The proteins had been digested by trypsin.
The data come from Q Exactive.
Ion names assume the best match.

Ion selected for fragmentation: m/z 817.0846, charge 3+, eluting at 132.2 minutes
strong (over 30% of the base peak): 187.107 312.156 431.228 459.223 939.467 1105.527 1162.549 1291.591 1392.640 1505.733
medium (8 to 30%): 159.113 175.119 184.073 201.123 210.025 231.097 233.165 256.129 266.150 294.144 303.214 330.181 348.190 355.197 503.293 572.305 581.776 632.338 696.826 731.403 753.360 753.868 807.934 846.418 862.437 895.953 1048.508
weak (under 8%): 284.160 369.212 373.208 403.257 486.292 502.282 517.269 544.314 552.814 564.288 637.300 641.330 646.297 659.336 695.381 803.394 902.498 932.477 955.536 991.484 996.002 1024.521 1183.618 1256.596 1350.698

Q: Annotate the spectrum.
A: 175.119 = y1 +R, 303.214 = y2 +K, 503.293 = y4 +AE, 632.338 = y5 +E, 731.403 = y6 +V, 862.437 = y7 +M, 991.484 = y8 +E, 1048.508 = y9 +G, 1105.527 = y10 +G, 1162.549 = y11 +G, 581.776 = y11^2+, 1291.591 = y12 +E, 646.297 = y12^2+, 1392.640 = y13 +T, 696.826 = y13^2+, 1505.733 = y14 +L, 753.360 = y14^2+, 846.418 = y16^2+ +SV, 895.953 = y17^2+ +V, 939.467 = y18^2+ +S, 996.002 = y19^2+ +I, 312.156 = b3 +[-17.0265]-QSI, 459.223 = b4 +F, 572.305 = b5 +I, 659.336 = b6 +S, 637.300 = y12-H2O^2+, 294.144 = b3-H2O, 641.330 = b6-H2O, 284.160 = a3, 431.228 = a4, 544.314 = a5, 159.113 = int(SV-CO), 187.107 = int(SV), 201.123 = int(SI), 231.097 = int(TE), 330.181 = int(SIF-H2O), 348.190 = int(SIF), 373.208 = int(SVSV), 753.868 = y14^2+ M+1

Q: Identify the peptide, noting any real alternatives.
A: {"[-17.0265]-QSIFISVSVLTEGGGEMVEAEKR": "high"}

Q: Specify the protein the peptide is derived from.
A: Complement C3 (LOC106595495, A0A1S3QRL5), residues 335 to 357 (not unique: other genes encoding it, 3).

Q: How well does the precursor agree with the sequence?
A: The theoretical m/z is 817.0808, which gives an error of +4.6 ppm.

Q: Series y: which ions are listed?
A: y1, y2, y4, y5, y6, y7, y8, y9, y10, y11, y12, y13, y14, y16, y17, y18 and y19.